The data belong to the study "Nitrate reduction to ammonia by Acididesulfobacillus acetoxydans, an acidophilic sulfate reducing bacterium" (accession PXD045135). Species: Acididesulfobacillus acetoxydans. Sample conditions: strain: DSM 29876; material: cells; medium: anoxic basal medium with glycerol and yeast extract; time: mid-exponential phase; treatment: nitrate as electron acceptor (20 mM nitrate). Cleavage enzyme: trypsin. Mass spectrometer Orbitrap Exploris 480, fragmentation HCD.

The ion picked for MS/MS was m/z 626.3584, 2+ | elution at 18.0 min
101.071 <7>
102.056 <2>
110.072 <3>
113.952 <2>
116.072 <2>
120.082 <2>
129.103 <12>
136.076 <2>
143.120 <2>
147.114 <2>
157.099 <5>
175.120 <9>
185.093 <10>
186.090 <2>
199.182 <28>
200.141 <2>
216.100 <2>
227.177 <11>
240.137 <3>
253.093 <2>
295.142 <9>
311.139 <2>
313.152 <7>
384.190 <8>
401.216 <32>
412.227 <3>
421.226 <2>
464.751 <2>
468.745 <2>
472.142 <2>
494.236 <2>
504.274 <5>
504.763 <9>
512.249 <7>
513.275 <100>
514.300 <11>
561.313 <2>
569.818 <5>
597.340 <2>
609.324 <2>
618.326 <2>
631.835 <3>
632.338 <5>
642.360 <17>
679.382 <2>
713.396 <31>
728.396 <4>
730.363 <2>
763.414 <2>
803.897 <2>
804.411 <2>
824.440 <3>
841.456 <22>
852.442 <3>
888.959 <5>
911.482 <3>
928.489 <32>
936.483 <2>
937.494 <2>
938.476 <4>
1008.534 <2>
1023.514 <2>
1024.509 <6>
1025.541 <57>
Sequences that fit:
1. LLPSQAQIPER (near certain, 99%)
Molecular formula: C55H94N16O17; Calculated monoisotopic mass: 1250.6983 Da; Error: +3.2 ppm; Share of listed intensity explained: 80%; Bond coverage: 9 of 10; From protein: endopeptidase La (DEACI_0412, A0A8S0WL26); Protein positions: 78-88; Residues the ladder does not order: P9-E10
Peak assignments: y1 (175.120), y3 (401.216), y4 (514.300), y5 (642.360), y6 (713.396), y7 (841.456), y8 (928.489), y8^2+ (464.751), y9 (1025.541), y9^2+ (513.275), y10^2+ (569.818), b2 (227.177), y3-17 (384.190), y7-18^2+ (412.227), y9-18^2+ (504.274), y9-17^2+ (504.763), a2 (199.182), internal PS-28 (157.099), internal PS (185.093), internal SQ (216.100), internal PSQ-18 (295.142), internal PSQ (313.152), internal PSQAQ (512.249), imm. Q (101.071), imm. E (102.056)